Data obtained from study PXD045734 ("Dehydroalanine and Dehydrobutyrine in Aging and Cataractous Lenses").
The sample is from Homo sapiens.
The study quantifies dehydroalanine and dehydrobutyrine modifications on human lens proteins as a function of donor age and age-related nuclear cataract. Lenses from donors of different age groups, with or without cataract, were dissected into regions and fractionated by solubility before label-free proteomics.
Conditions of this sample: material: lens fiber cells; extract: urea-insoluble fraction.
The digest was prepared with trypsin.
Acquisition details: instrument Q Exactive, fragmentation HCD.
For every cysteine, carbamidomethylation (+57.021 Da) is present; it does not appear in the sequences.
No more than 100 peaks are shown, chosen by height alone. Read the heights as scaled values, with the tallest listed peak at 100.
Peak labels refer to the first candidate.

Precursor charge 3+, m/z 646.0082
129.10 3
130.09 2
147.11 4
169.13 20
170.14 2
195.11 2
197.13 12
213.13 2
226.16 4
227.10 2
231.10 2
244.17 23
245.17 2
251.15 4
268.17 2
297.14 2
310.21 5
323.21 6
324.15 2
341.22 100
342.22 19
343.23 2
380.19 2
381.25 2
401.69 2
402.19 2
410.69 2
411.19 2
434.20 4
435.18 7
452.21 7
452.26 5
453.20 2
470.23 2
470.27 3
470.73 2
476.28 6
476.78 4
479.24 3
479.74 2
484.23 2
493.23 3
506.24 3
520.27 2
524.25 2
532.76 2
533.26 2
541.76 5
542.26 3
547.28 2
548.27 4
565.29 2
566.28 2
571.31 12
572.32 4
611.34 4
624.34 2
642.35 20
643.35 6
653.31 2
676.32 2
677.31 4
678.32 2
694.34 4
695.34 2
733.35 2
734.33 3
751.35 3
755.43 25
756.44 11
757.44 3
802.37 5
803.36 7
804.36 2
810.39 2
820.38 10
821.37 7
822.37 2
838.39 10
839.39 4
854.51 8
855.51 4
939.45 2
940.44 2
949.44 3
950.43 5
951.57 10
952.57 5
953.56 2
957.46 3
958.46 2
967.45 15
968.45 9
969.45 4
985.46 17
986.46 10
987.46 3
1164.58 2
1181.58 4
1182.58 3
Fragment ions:
y1	147.11
y2	244.17
y3	341.22
y4	470.27
y5	571.31
y6	642.35
y7	755.43
y8	854.51
y9++	476.28
b3	452.21
b4	565.29
b5	694.34
b6	751.35
b7	838.39
b8	985.46
b8++	493.23
b9++	541.76
b10	1181.58
y1-H2O	129.10
y1-NH3	130.09
y2-H2O	226.16
y3-H2O	323.21
y4-H2O	452.26
y6-H2O	624.34
b2-H2O	297.14
b3-H2O	434.20
b3-NH3	435.18
b4-H2O	547.28
b4-NH3	548.27
b5-H2O	676.32
b5-NH3	677.31
b6-H2O	733.35
b6-NH3	734.33
b7-H2O	820.38
b7-H2O++	410.69
b8-H2O	967.45
b8-H2O++	484.23
b9-H2O++	532.76
a7	810.39
a8	957.46
PV-CO internal	169.13
PP internal	195.11
PV internal	197.13
EP internal	227.10
TE internal	231.10
HL internal	251.15
PVL internal	310.21
WH internal	324.15
HLE internal	380.19
PVLA internal	381.25
WHLE internal	566.28
PVLATE internal	611.34
PV-CO internal M+1	170.14
y2 M+1	245.17
y3 M+1	342.22
y3 M+2	343.23
b7-H2O++ M+1	411.19
y9++ M+1	476.78
b9-H2O++ M+1	533.26
b9++ M+1	542.26
y5 M+1	572.32
y6 M+1	643.35
b5-NH3 M+1	678.32
b5 M+1	695.34
y7 M+1	756.44
y7 M+2	757.44
b7 M+1	839.39
y8 M+1	855.51
a8 M+1	958.46
b8-H2O M+1	968.45
b8-H2O M+2	969.45
b8 M+1	986.46
b8 M+2	987.46
b10 M+1	1182.58
Interpretation: QWHLEGSFPVLATEPPK - 99%
Molecular formula: C91H134N22O25 | Error: +7.1 ppm | Bond coverage: 14 of 16 | Order taken from the database: Q1-H3